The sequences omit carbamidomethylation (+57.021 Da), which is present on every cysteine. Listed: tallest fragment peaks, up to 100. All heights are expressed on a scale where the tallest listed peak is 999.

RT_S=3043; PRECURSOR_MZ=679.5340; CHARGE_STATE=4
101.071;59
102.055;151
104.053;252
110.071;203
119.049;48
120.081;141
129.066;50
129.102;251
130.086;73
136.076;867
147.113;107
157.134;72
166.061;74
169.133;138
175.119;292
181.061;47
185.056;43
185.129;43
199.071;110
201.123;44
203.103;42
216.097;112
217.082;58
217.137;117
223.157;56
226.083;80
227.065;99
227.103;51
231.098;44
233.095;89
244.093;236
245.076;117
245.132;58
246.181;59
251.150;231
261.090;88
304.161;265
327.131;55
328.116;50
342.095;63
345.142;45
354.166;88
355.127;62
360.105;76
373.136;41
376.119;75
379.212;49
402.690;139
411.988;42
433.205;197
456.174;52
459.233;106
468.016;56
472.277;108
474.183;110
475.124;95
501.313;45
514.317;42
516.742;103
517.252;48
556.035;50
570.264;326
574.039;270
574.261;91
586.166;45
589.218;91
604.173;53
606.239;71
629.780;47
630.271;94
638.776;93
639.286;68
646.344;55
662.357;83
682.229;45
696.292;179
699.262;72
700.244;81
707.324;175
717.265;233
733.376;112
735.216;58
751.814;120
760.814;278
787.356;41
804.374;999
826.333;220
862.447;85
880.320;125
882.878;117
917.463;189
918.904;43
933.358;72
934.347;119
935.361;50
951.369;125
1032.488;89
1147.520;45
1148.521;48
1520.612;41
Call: NETEDQYALMEDEDDLPHHEER
Confidence: 0.99
Alternatives: none found
Modifications: none
Calculated mass: 2714.1038 Da
Bonds covered: 20 of 21
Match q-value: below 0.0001
Source protein: Phosphatidylinositol 3-kinase regulatory subunit beta (PIK3R2, O00459)
Location: 599-620
Species: Homo sapiens
Residues whose order the peaks leave open: N1-E2
Peak annotations: y1 = 175.12, y2 = 304.16, y3 = 433.21, y4 = 570.26, y5 = 707.32, y5²⁺ = 354.17, y6 = 804.37, y6²⁺ = 402.69, y7 = 917.46, y7²⁺ = 459.23, y8 = 1032.49, y8²⁺ = 516.74, y9 = 1147.52, y9²⁺ = 574.26, y10²⁺ = 638.78, y11²⁺ = 696.29, y12 = 1520.61, y12²⁺ = 760.81, y13²⁺ = 826.33, y14²⁺ = 882.88, b2 = 244.09, b3 = 345.14, b4 = 474.18, b5 = 589.22, b6 = 717.27, b7 = 880.32, b8 = 951.37, y6-NH3 = 787.36, y10-H2O²⁺ = 629.78, y10-NH3²⁺ = 630.27, y12-H2O²⁺ = 751.81, b2-H2O = 226.08, b2-NH3 = 227.07, b3-H2O = 327.13, b3-NH3 = 328.12, b4-H2O = 456.17, b6-H2O = 699.26, b6-NH3 = 700.24, b8-H2O = 933.36, b8-NH3 = 934.35, a2 = 216.10, internal AL-CO = 157.13, internal AL = 185.13, internal ET-CO = 203.10, internal ED-CO = 217.08, internal LM-CO = 217.14, internal ET = 231.10, internal ME-CO = 233.10, internal ED = 245.08, internal LM = 245.13, internal ME = 261.09, internal DED-H2O = 342.10, internal EDQ-H2O = 355.13, internal DED = 360.11, internal EDQ = 373.14, internal MED = 376.12, imm. Q = 101.07, imm. E = 102.06, imm. M = 104.05, imm. H = 110.07, imm. Y = 136.08, y9 M+1 = 1148.52

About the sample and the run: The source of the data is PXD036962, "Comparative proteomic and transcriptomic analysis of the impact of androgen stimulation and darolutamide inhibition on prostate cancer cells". Sample: Homo sapiens. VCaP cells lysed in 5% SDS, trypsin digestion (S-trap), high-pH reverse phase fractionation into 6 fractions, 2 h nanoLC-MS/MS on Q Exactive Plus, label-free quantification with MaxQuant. Experimental condition: strain: VCaP; material: prostate cancer cell line. Protein digestion was performed with trypsin. Data were collected with HCD fragmentation on Q Exactive Plus.